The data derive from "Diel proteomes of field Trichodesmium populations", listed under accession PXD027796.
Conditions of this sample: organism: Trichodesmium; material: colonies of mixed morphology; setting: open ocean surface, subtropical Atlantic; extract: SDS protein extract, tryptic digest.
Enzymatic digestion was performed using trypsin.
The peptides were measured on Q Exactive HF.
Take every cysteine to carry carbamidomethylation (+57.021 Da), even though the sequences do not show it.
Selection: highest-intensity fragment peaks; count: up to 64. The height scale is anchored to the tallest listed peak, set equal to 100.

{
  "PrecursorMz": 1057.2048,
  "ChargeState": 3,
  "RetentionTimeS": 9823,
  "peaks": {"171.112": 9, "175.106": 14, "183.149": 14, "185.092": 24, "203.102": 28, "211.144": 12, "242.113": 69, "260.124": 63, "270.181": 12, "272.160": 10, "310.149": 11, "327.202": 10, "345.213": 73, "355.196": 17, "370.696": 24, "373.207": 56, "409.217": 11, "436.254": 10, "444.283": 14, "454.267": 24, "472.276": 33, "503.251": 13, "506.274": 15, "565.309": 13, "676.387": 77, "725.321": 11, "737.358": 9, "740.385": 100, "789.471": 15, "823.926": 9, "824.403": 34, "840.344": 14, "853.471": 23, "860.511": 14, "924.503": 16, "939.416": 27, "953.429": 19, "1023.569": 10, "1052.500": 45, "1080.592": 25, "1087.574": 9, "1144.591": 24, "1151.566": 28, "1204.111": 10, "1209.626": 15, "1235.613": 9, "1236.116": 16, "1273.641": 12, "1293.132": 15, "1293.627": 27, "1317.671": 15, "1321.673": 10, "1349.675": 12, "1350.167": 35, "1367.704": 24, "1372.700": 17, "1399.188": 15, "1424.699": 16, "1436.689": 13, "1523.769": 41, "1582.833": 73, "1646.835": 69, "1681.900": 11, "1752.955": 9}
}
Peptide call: TTGIVLDSGDGVSHTVPIYEGFALPHAIM(+15.99)R
Confidence: 0.90
Mods: oxidation on M29 | Elemental formula: C141H221N37O44S | Neutral mass: 3168.593 Da
Fragment assignments: 740.385 y6, 676.387 y6-CH4SO, 345.213 a4, 242.113 b3-H2O, 260.124 b3, 373.207 b4, 1350.167 y25 2+ M+1, 472.276 b5, 203.102 b2, 1293.627 y24 2+ M+1, 185.092 b2-H2O, 370.696 y6 2+, 454.267 b5-H2O, 853.471 y7, 355.196 b4-H2O, 924.503 y8, 1236.116 y23 2+ M+1, 1399.188 y26 2+, 1317.671 y25-CH4SO 2+, 1293.132 y24 2+, 789.471 y7-CH4SO, 506.274 y4, 444.283 a5, 860.511 y8-CH4SO, 175.106 a2, 503.251 int. PIYE, 270.181 int. GIV, 1349.675 y25 2+, 272.160 int. TGI, 1235.613 y23 2+